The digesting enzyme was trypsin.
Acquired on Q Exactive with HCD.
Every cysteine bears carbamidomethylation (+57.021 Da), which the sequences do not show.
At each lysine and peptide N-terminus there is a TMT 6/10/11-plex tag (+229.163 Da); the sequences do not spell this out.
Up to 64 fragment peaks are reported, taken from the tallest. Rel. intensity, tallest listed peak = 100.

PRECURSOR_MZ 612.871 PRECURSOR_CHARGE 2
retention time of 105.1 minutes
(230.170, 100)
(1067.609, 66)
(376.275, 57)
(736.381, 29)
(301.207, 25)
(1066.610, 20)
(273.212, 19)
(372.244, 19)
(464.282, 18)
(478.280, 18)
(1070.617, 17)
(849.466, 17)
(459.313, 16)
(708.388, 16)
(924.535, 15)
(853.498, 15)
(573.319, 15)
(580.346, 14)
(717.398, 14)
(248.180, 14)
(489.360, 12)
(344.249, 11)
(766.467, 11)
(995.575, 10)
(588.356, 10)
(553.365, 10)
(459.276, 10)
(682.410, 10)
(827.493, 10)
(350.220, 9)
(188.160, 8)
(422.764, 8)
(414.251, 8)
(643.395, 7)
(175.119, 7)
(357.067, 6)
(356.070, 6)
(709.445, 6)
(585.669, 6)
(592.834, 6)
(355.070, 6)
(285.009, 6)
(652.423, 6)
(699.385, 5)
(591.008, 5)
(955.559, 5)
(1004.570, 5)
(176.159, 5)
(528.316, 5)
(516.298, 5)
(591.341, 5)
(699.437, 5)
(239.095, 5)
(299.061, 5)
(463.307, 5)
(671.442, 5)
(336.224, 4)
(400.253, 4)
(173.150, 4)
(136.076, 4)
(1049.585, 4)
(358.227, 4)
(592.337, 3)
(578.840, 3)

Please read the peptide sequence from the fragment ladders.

Since the precursor at m/z 612.871 has charge 2+, its neutral mass is 1223.727 Da.

Stepping through the y ions from the C-terminus, beginning from water plus a proton (19.018):
y1 376.275: +357.257 = K(+229.16)
y2 489.360: +113.085 = L/I
y3 652.423: +163.063 = Y
y4 709.445: +57.022 = G
y5 766.467: +57.022 = G
y6 853.498: +87.031 = S
y7 924.535: +71.037 = A
Remainder from the last y ion to MH+: 300.20 = A with the terminal +229.16

b series (read from the N-terminus; start 1.007, a proton):
b1 301.207: +300.200 = A with the terminal +229.16
b2 372.244: +71.037 = A
b3 459.276: +87.032 = S
b4 516.298: +57.022 = G
b5 573.319: +57.021 = G
b6 736.381: +163.062 = Y
b7 849.466: +113.085 = L/I
MH+ less water exceeds the last b ion by 357.26, corresponding to K(+229.16)

The spectrum matches AASGGYIK, whose calculated mass is 1223.728 Da. The ladders do not distinguish L from I.

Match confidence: 0.99
Labelled peaks: immonium Y 136.076, tag ion 230.170, a1 273.212, b1 301.207, a2 344.249, b2 372.244, y1 376.275, b3 459.276, y2 489.360, b4 516.298, b5 573.319, y3 652.423, a6 708.388, y4 709.445, b6 736.381, y5 766.467, b7 849.466, y6 853.498, y7 924.535